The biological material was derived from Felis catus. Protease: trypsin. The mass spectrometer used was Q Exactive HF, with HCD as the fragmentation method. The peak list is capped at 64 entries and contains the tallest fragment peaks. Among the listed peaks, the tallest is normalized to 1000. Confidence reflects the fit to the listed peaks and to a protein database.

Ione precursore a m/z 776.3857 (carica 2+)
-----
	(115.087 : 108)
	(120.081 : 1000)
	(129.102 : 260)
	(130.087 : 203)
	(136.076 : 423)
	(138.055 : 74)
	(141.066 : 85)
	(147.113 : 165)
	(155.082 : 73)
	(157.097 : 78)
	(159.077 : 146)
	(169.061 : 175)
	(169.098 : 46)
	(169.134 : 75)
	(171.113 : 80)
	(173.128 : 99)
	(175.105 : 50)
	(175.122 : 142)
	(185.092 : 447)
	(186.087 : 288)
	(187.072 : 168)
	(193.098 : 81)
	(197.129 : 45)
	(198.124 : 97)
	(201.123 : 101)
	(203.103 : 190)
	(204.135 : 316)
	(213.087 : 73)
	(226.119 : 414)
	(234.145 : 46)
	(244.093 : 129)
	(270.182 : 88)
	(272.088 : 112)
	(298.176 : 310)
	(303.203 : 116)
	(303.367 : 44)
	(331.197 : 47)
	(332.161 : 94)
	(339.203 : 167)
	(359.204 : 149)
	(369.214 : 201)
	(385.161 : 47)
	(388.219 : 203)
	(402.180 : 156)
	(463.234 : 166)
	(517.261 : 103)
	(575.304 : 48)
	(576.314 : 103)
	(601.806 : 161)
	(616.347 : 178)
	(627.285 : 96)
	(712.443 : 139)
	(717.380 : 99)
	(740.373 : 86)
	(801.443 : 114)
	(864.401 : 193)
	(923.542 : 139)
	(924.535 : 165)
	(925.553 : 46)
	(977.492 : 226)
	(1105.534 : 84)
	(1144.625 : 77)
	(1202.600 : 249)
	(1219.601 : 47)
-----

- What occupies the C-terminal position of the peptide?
  The residue is lysine (K).

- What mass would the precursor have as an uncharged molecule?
  1550.757 Da, which is the difference m/z − 1.00728 multiplied by 2.

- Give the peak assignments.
  imm F = 120.081, b2-H2O = 185.092, y2 = 204.135, y1-H2O = 129.102, y10 = 1202.600, y8 = 977.492, y1-NH3 = 130.087, y7 = 864.401, b2 = 203.103, internal PQL = 339.203, y4 = 463.234, y1 = 147.113, y10 2+ = 601.806, internal QLC[Carbamidomethyl] = 402.180, y3 = 303.203, y5 = 576.314, b3-H2O = 332.161, internal PQLC[Carbamidomethyl]QL = 740.373, a2 = 175.105

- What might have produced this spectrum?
  TTFPQLC[Carbamidomethyl]QLC[Carbamidomethyl]VGK [99%]

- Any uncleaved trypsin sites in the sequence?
  Count: 0.